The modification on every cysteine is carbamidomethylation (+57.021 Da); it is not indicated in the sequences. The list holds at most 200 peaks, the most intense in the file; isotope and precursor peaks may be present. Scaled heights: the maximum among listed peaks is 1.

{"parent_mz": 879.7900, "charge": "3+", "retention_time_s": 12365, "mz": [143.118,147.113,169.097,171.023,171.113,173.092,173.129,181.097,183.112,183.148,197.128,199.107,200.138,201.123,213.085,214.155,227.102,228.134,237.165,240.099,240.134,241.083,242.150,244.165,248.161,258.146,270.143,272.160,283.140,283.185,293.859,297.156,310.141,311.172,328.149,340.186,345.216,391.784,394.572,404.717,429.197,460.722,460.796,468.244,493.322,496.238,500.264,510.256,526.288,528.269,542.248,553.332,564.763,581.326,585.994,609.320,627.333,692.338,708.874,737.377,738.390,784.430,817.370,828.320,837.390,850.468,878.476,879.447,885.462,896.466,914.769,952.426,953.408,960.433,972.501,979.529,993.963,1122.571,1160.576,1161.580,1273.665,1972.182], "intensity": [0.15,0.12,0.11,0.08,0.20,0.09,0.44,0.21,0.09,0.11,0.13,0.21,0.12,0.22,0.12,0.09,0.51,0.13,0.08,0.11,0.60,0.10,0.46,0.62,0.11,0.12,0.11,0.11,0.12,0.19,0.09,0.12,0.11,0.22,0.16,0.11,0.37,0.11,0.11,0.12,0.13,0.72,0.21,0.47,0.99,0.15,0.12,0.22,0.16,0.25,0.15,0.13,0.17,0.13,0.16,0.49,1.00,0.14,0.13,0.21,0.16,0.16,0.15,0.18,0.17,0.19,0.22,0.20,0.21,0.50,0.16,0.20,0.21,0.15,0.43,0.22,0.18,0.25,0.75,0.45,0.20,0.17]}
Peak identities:
| m/z | ion |
|---|---|
| 147.11 | y1 |
| 171.11 | a2 |
| 181.10 | b2-H2O |
| 199.11 | b2 |
| 244.17 | y2 |
| 270.14 | internal-PTA |
| 310.14 | b3-H2O |
| 328.15 | b3 |
| 340.19 | internal-PEL |
| 345.22 | y3 |
| 429.20 | b4 |
| 496.24 | internal-PTAPE |
| 510.26 | b5-H2O |
| 526.29 | internal-PETVV |
| 528.27 | b5 |
| 609.32 | b6-H2O |
| 627.33 | b6 |
| 784.43 | y7 |
| 885.46 | y8 |
| 896.47 | b9 |
| 972.50 | y9 |
| 1122.57 | b11 |
| 1160.58 | y11 |
| 1161.58 | y11+i |
| 1273.67 | y12 |
Candidate sequences: {"TPETVVPTAPELQ(deam)ISTSTDQPVTPK": 0.60, "TPETVVPTAPELQISTSTDQPVTPK via the M+1 peak": 0.40}
The extra dalton could be deamidation or an isotope peak.
Measured neutral mass: 2636.348 Da

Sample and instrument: The sample derives from Homo sapiens. The proteins underwent trypsin digestion. Precursors were fragmented using HCD.